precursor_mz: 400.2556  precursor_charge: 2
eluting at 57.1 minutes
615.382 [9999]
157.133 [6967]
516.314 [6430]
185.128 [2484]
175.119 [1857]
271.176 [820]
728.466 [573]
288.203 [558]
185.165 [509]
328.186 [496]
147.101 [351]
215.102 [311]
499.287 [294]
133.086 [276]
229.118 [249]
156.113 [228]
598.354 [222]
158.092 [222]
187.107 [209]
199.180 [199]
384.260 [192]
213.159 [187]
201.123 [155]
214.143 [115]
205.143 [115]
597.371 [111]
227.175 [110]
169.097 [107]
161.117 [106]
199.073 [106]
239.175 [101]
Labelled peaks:
y1 +R	175.119
y2 +L	288.203
y4 +DI	516.314
y5 +V	615.382
y6 +L	728.466
b2 +AL	185.128
y1-NH3	158.092
y2-NH3	271.176
y3-NH3	384.260
y4-NH3	499.287
y5-H2O	597.371
y5-NH3	598.354
a2	157.133
internal-LV-CO	185.165
internal-VD-CO	187.107
internal-IL-CO	199.180
internal-DI-CO	201.123
internal-LV	213.159
internal-VD	215.102
internal-IL	227.175
internal-DI	229.118
internal-LVD	328.186
Possible sequences: {"ALVDILR": "almost certain, 99%"}
Modifications: none
Formula: C36H66N10O10
Monoisotopic mass: 798.4963 Da
Explained intensity: 96%
Bonds covered: 5 of 6
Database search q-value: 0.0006
Protein match: Protein shisa-7 (Shisa7, Q8C3Q5)
Position in protein: 228-234
Taxon: Mus musculus
Observed mass: 798.497 Da

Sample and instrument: The sample material stems from Mus musculus. GFP nanobody immunoisolation; DTT reduction, IAA alkylation, TCA/acetone precipitation, trypsin/LysC digestion, HLB desalting; 20% of peptides analysed by nano-LC-MS/MS on a Q Exactive Plus with an 85 min gradient. Recorded for this sample: genotype: PSD95-GFP knock-in, Cre in CaMKII excitatory neurons; neuron type: excitatory; extract: GFP nanobody pull-down of PSD95 complexes. Digest: trypsin. Fragment ions were generated by HCD.